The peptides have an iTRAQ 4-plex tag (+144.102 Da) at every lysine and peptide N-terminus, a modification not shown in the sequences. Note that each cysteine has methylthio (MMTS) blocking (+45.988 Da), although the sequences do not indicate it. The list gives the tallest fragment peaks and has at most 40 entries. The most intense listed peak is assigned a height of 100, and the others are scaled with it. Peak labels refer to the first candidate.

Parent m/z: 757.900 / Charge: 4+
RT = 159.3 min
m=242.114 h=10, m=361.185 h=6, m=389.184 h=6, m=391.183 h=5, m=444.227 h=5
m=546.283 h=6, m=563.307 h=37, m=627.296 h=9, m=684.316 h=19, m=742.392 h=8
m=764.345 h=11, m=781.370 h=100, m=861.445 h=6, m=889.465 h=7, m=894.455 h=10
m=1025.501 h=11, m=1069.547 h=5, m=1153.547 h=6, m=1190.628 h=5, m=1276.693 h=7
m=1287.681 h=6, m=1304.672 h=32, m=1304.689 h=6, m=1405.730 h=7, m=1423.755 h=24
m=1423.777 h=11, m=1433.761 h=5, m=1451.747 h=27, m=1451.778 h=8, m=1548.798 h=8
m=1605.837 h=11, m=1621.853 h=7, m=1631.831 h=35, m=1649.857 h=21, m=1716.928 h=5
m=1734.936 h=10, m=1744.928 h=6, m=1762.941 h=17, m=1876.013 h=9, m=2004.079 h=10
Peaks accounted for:
int(PGS): 242.11
int(PGSF): 389.18
y7^2: 391.18
b3-NH3: 546.28
b3: 563.31
y5: 627.30
y6: 684.32
int(PKEEN): 742.39
y7-NH3: 764.35
y7: 781.37
y8: 894.46
y9: 1025.50
y10: 1153.55
b7: 1190.63
a8: 1276.69
b8-NH3: 1287.68
b8: 1304.69
a9: 1423.76
b9-H2O: 1433.76
b9: 1451.75
b10: 1548.80
a11: 1621.85
b11-H2O: 1631.83
b11: 1649.86
a12: 1734.94
b12-H2O: 1744.93
b12: 1762.94
b13: 1876.01
b14: 2004.08
Candidates:
- FRDPKEENFPTLLQMLPGSFMSR (99%)
PTMs: only the fixed ones
Chemical formula: C131[13C]6H214N34[15N]2O37S2
Monoisotopic mass: 3027.5554 Da
Explained intensity: 81%
Bond coverage: 13 of 22
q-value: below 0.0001
Protein match: Phosphoribulokinase (DN052_05595, A0A2W1KUC0)
Position in protein: 234-256
Neutral mass: 3027.571 Da
Order not fixed by the main ion series: F1-D3, P4-E7, S19-R23

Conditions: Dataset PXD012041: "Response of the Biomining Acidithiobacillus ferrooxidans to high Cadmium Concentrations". Source organism: Acidithiobacillus ferrooxidans ATCC 53993. Recorded for this sample: strain: ATCC 53993; material: cells; itraq mix: control (114), adapted to 100 mM CdSO4 (115), 60 min shock in 75 mM CdSO4 (116). enzyme=trypsin. Tandem mass spectra were obtained on TripleTOF 5600.